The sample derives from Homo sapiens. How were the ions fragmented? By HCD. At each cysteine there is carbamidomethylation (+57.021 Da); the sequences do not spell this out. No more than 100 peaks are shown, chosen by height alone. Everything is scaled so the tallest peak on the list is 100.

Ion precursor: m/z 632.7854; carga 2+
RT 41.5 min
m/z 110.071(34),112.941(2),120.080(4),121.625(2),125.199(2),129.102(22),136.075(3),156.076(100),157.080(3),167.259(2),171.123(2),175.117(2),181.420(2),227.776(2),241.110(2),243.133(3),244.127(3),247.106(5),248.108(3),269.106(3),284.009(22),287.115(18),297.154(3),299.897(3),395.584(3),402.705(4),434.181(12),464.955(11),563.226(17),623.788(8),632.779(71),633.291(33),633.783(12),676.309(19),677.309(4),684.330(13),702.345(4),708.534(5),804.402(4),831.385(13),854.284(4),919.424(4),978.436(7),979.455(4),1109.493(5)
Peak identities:
156.076  y1
287.115  y2
434.181  y3
563.226  y4
676.309  y5
804.402  y6
402.705  y6(2+)
919.424  y7
702.345  b6
831.385  b7
1109.493  b9
269.106  y2-18
684.330  b6-18
247.106  a2
623.788  prec-18(2+)
243.133  int(LE)
244.127  int(DK)
110.071  imm. H
120.080  imm. F
136.075  imm. Y
157.080  y1 M+1
677.309  y5 M+1
Best match: [Gln->pyro-Glu]-QYADKLEFMH
ID confidence: 0.99
Theoretical neutral mass: 1263.5594 Da; Error: -2.5 ppm; Intensity explained: 56%; Source protein: Caspase-3 (CASP3, P42574); Residues: 225-234; Organism: Homo sapiens; Order not shown by the fragments: Q1-A3